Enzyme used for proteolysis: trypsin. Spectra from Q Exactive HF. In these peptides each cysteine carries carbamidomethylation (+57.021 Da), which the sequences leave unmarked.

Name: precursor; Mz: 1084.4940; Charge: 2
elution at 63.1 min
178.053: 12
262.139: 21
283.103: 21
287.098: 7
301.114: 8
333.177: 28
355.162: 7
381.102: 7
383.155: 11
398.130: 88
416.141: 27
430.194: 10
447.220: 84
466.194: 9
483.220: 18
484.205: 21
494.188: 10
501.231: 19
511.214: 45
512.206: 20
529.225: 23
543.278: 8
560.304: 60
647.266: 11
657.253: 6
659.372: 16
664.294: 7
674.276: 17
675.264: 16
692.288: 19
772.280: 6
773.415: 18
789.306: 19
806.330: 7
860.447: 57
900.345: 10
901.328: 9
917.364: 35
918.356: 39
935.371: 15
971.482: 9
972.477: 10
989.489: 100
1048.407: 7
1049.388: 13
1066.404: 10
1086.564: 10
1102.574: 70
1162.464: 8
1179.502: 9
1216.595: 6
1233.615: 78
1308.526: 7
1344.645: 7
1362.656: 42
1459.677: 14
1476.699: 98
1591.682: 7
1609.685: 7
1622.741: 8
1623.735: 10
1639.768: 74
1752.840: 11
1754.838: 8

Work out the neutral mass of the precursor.
2166.973 Da; that is (m/z − 1.00728) times 2.

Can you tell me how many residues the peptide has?
Residue count: 19.

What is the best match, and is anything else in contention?
EGNDLYNEMIESNVINADK - 0.99

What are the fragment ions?
262.139 y2 | 333.177 y3 | 447.220 y4 | 560.304 y5 | 659.372 y6 | 773.415 y7 | 860.447 y8 | 989.489 y9 | 1102.574 y10 | 1233.615 y11 | 1362.656 y12 | 1476.699 y13 | 1639.768 y14 | 1752.840 y15 | 301.114 b3 | 416.141 b4 | 529.225 b5 | 692.288 b6 | 806.330 b7 | 935.371 b8 | 1066.404 b9 | 1179.502 b10 | 430.194 y4-NH3 | 543.278 y5-NH3 | 971.482 y9-H2O | 1216.595 y11-NH3 | 1344.645 y12-H2O | 1459.677 y13-NH3 | 1622.741 y14-NH3 | 283.103 b3-H2O | 398.130 b4-H2O | 511.214 b5-H2O | 674.276 b6-H2O | 675.264 b6-NH3 | 789.306 b7-NH3 | 917.364 b8-H2O | 1048.407 b9-H2O | 1049.388 b9-NH3 | 1162.464 b10-NH3 | 501.231 a5 | 664.294 a6 | 287.098 internal GND | 972.477 y9-H2O 13C | 1623.735 y14-NH3 13C

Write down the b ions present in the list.
b3, b4, b5, b6, b7, b8, b9 and b10.

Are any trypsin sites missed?
No site was missed.

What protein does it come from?
ATP synthase subunit beta (atpD, P26527), residues 198 to 216.

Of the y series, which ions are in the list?
y2, y3, y4, y5, y6, y7, y8, y9, y10, y11, y12, y13, y14 and y15.